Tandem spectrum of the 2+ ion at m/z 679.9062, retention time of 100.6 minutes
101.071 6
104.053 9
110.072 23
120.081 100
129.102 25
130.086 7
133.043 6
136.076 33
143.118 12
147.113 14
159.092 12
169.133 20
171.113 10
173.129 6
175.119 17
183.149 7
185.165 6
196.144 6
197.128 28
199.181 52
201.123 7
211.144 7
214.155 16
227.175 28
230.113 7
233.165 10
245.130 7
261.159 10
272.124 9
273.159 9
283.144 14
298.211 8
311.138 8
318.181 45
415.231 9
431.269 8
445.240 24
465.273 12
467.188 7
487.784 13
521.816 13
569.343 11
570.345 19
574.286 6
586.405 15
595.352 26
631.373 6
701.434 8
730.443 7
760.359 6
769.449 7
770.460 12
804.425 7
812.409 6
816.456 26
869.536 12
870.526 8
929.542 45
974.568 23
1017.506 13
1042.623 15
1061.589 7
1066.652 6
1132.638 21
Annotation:
| m/z | ion |
|---|---|
| 147.11 | y1 |
| 631.37 | y6 |
| 730.44 | y7 |
| 974.57 | y9 |
| 487.78 | y9^2 |
| 1061.59 | y10 |
| 1132.64 | y11 |
| 227.18 | b2 |
| 298.21 | b3 |
| 129.10 | y1-H2O |
| 130.09 | y1-NH3 |
| 199.18 | a2 |
| 101.07 | Imm-Q |
| 120.08 | Imm-F |
Assignment: LIASPFVQSLGVK
Certainty: 0.99
Mods: none
Calculated mass: 1357.7969 Da
Precursor mass error: +0.7 ppm
Bonds covered: 6 of 12
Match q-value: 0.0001
Organism: Nematostella vectensis
Observed mass: 1357.798 Da
Order taken from the database: P5-F6, Q8-V12
Probably co-isolated: GLFIIDDKGILR, 2+, precursor 680.40. Ions: b2 171.11, y1 175.12, b3 318.18, y5 586.41, y7 816.46, y8 929.54, y9 1042.62

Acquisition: The sample was taken from Nematostella vectensis. The digestion used trypsin. Recorded with HCD fragmentation (instrument: Q Exactive).